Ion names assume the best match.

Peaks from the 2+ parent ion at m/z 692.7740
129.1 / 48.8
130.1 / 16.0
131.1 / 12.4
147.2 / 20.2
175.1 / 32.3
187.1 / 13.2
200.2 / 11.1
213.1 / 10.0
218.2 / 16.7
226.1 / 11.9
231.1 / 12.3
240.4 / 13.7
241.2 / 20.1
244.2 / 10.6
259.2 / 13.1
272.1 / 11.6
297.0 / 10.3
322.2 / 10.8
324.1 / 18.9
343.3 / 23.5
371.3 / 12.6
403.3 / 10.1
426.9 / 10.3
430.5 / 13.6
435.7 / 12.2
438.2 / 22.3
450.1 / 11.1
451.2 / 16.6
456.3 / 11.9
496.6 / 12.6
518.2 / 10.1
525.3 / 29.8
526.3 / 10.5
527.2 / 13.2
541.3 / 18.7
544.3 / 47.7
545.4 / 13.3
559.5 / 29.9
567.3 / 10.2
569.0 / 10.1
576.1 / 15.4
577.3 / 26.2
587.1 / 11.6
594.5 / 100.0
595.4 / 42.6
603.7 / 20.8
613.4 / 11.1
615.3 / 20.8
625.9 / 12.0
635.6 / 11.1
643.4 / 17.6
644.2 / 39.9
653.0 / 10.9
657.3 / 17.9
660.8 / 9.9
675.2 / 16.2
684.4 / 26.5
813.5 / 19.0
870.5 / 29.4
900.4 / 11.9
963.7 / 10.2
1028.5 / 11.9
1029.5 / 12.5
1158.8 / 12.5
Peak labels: 175.1 [y1], 343.3 [y3], 430.5 [y4], 544.3 [y6], 615.3 [y7], 259.2 [b2], 813.5 [y9-98], 870.5 [y10-98], 1028.5 [y12-98], 241.2 [b2-18], 231.1 [a2], 456.3 [b5-18 or y9(2+)], 644.2 [precursor-98(2+)], 545.4 [y6 iso1]
Proposed peptide: EEGTGES[Phospho]AGGSPAR
Confidence: almost certain
Close rivals: n/a
Elemental formula: C50H82N17O27P
Precursor mass error: +2.2 ppm
Share of listed intensity explained: 26%
Bonds covered: 6 of 13
Protein: Syntaphilin (Snph, Q80U23)
Precursor neutral mass: 1383.533 Da

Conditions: Taxon: Mus musculus. For these measurements the instrument was Orbitrap Fusion Lumos. Fragment m/z values are accurate only to about 0.5.